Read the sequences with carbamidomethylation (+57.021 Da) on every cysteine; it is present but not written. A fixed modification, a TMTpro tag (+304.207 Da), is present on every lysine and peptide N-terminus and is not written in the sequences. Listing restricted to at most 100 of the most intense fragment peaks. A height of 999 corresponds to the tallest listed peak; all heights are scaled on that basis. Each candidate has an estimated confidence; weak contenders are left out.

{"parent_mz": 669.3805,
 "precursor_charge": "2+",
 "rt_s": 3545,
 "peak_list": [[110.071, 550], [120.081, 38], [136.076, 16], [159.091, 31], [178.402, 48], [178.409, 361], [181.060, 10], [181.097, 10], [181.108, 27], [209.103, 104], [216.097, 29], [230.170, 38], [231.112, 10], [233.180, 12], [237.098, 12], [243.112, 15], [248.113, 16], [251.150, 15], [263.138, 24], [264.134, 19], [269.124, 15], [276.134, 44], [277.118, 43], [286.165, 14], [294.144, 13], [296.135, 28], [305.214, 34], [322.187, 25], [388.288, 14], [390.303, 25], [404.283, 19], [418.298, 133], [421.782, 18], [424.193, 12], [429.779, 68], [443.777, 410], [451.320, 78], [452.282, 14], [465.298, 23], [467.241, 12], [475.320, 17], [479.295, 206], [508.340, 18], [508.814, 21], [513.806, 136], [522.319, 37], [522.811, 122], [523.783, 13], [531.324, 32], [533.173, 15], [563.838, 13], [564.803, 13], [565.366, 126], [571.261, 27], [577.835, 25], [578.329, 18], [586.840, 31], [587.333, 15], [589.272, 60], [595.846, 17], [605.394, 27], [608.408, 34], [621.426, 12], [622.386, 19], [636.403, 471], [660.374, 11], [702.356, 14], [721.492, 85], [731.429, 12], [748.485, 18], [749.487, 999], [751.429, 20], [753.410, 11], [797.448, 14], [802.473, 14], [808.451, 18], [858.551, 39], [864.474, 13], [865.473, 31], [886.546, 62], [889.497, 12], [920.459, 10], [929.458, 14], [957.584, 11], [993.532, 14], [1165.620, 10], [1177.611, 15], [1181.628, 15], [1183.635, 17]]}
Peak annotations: 294.144 (y2), 589.272 (y5), 702.356 (y6), 920.459 (y8), 418.298 (b1), 565.366 (b2), 636.403 (b3), 749.487 (b4), 886.546 (b5), 443.777 (b5++), 957.584 (b6), 479.295 (b6++), 522.811 (b7++), 586.840 (b8++), 276.134 (y2-H2O), 277.118 (y2-NH3), 571.261 (y5-H2O), 513.806 (b7-H2O++), 577.835 (b8-H2O++), 578.329 (b8-NH3++), 390.303 (a1), 608.408 (a3), 721.492 (a4), 858.551 (a5), 660.374 (precursor-H2O++), 181.108 (HA-CO internal), 209.103 (HA internal), 216.097 (SQ internal), 251.150 (LH internal), 296.135 (HAS internal), 322.187 (ALH internal), 424.193 (HASQ internal), 110.071 (Imm-H), 120.081 (Imm-F), 305.214 (tag ion)
Call: LFALHASQF
How sure: confident
Modifications: only the fixed ones | Chemical formula: C58[13C]7H97N13[15N]2O15 | Monoisotopic mass: 1336.7464 Da | Error: +0.0 ppm | Share of listed intensity explained: 74% | Cleavages seen: 8 of 8 | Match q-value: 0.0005 | Protein's organism: Homo sapiens | Neutral mass: 1336.746 Da | Order not shown by the fragments: none

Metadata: The material is from Homo sapiens. Enzyme: trypsin. How were the spectra acquired? On Orbitrap Fusion Lumos, using HCD.